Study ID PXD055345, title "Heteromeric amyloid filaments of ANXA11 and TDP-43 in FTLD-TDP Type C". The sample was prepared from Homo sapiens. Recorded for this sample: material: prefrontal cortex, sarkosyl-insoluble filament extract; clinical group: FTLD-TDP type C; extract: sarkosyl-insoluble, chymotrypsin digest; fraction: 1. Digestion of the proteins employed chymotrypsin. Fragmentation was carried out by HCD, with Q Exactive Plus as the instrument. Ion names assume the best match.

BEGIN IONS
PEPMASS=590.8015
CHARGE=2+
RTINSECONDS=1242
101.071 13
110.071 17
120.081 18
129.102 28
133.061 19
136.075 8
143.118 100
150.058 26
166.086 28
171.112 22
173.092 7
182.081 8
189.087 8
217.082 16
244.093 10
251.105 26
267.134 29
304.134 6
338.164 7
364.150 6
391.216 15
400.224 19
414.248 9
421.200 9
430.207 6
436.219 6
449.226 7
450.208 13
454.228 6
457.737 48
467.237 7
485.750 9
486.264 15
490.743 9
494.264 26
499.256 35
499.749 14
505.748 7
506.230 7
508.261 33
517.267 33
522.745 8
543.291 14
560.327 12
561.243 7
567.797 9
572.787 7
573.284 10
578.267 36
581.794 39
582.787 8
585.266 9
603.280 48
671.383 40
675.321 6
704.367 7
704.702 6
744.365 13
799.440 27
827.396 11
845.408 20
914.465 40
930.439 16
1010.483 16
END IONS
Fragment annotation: 101.07 [Q immonium], 120.08 [F immonium], 143.12 [a(2)], 166.09 [y(1)], 171.11 [b(2)], 189.09 [internal DT-28], 217.08 [internal DT], 244.09 [internal QD], 267.13 [y(2)], 364.15 [y(3)-18], 391.22 [b(7)-18^2+], 400.22 [b(7)^2+], 414.25 [b(4)], 449.23 [b(8)-17^2+], 457.74 [b(8)^2+], 486.26 [internal ISRE], 499.26 [b(9)-18^2+], 499.75 [b(9)-17^2+], 505.75 [y(8)^2+], 508.26 [b(9)^2+], 543.29 [b(5)], 581.79 [p-18^2+], 671.38 [b(6)], 799.44 [b(7)], 914.47 [b(8)], 1010.48 [y(8)]
Top candidate: GISREKQDTF, near certain
Molecular formula: C50H81N15O18
Mass error: +0.0 ppm
Share of listed intensity explained: 55%
From protein: 3-ketoacyl-CoA thiolase, peroxisomal (ACAA1, P09110)
Order not fixed by the main ion series: G1-I2, S3-R4